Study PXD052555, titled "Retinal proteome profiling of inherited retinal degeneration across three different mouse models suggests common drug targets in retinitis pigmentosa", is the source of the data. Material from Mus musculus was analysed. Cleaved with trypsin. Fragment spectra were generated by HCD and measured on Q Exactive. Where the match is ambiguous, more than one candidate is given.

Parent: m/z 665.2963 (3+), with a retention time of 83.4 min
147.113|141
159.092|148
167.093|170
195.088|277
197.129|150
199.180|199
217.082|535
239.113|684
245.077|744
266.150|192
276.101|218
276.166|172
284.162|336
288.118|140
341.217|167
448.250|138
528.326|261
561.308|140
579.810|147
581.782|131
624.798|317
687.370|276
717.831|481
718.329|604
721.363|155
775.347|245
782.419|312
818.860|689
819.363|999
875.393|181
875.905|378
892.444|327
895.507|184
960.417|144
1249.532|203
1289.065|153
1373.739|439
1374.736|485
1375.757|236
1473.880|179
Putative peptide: DELSDWSLAGEDDRETR (90%)
PTMs: none
Calculated mass: 1992.8661 Da
Error: +0.5 ppm
Share of listed intensity explained: 44%
Backbone bonds with an ion: 7 of 16
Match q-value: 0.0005
Observed mass: 1992.867 Da
Order not shown by the fragments: D1-E2, S7-D13, R14-E15, T16-R17
Fragment annotation:
276.166  y2
561.308  y4
624.798  y11^2
717.831  y12^2
775.347  y13^2
818.860  y14^2
875.393  y15^2
245.077  b2
217.082  a2
159.092  immonium W
718.329  y12^2 isotope
819.363  y14^2 isotope